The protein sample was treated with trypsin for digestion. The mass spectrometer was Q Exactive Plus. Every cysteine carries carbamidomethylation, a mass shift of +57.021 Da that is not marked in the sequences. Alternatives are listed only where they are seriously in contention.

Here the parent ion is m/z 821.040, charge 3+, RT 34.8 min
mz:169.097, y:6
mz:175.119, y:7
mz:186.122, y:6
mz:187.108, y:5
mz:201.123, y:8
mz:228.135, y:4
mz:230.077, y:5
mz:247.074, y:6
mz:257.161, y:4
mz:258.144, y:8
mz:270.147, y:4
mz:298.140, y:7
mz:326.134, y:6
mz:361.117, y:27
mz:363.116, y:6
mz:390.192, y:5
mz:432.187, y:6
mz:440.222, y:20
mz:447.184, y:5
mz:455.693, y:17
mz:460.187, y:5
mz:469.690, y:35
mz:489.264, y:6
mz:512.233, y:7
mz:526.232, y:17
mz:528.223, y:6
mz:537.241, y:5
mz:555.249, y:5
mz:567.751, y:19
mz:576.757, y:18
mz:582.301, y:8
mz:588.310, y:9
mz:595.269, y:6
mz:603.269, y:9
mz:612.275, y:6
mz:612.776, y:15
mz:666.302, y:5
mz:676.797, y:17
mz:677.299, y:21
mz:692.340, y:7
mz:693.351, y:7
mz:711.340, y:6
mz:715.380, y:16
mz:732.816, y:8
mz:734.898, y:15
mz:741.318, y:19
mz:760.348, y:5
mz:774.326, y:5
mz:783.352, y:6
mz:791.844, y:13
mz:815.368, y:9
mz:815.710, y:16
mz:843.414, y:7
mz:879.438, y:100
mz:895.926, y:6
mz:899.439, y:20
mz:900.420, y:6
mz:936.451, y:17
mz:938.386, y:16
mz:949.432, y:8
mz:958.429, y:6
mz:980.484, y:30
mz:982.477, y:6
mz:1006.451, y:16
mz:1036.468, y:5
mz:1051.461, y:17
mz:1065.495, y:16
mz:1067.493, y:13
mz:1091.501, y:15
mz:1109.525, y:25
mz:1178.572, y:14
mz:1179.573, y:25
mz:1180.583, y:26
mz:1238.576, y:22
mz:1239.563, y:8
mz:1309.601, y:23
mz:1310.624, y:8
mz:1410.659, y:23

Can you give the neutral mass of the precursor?
2460.098 Da, which is the difference m/z − 1.00728 multiplied by 3.

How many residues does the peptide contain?
Residue count: 21.

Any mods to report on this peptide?
Nope.

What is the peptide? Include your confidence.
FDQHSGEHLTAEETPAEYLMR
Assignment confidence: 0.99

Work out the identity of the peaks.
175.119 -> y1+, 582.301 -> y4+, 711.340 -> y5+, 879.438 -> y7+, 440.222 -> y7++, 980.484 -> y8+, 1109.525 -> y9+, 1238.576 -> y10+, 1309.601 -> y11+, 1410.659 -> y12+, 528.223 -> b4+, 938.386 -> b8+, 469.690 -> b8++, 1051.461 -> b9+, 526.232 -> b9++, 576.757 -> b10++, 612.275 -> b11++, 676.797 -> b12++, 741.318 -> b13++, 791.844 -> b14++, 567.751 -> b10-H2O++, 603.269 -> b11-H2O++, 815.368 -> p-NH3+++, 169.097 -> PA internal, 270.147 -> TPA internal, 298.140 -> PAE internal, 537.241 -> EYLM internal, 677.299 -> b12++ isotope

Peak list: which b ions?
b4, b8, b9, b10, b11, b12, b13 and b14.

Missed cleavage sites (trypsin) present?
None.

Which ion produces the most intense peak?
The peak at m/z 879.438 is the ion y7+, which here means the last 7 residues (PAEYLMR), charge 1+.

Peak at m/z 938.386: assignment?
m/z 938.386: b8+, the first 8 residues (FDQHSGEH), charge 1+.